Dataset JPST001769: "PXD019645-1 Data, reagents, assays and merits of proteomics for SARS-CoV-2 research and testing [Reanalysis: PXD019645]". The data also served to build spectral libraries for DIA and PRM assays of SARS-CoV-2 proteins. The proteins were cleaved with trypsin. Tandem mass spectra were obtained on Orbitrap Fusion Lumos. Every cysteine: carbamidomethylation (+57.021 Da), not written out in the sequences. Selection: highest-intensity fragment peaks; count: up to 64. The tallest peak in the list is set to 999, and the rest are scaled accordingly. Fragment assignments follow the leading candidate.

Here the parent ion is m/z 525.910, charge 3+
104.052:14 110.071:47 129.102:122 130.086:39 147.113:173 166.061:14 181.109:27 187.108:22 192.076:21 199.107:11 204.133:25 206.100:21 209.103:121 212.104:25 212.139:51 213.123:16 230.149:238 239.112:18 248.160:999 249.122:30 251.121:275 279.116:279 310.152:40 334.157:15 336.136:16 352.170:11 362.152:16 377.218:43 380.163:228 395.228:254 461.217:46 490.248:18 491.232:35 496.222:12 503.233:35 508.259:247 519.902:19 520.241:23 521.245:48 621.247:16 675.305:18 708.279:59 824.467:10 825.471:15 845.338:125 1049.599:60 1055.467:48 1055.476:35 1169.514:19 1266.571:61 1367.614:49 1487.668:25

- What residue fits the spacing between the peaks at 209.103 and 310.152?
  Spacing 101.049 -> threonine (T), residue mass 101.048.

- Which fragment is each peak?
  147.113 [y1+ +K], 204.133 [y2+ +G], 461.217 [y4+ +PC], 621.247 [y5+ +C], 708.279 [y6+ +S], 845.338 [y7+ +H], 1055.476 [y9+ +PL], 1169.514 [y10+ +N], 1266.571 [y11+ +P], 1367.614 [y12+ +T], 209.103 [b2+ +AH], 310.152 [b3+ +T], 521.245 [b5+ +PN], 129.102 [y1-H2O+], 130.086 [y1-NH3+], 187.108 [y2-NH3+], 675.305 [y12-H2O++], 503.233 [b5-H2O+], 181.109 [a2+], 519.902 [precursor-H2O+++], 110.071 [imm(H)], 520.241 [precursor-H2O+++ isotope]

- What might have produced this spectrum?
  AHTPNPLHSCPCGK (confidence 99%)

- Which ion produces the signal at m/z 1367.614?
  Assignment for m/z 1367.614: y12+, i.e. the last 12 residues (TPNPLHSCPCGK), charge 1+.

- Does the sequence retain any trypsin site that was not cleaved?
  No.

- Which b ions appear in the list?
  b2, b3 and b5.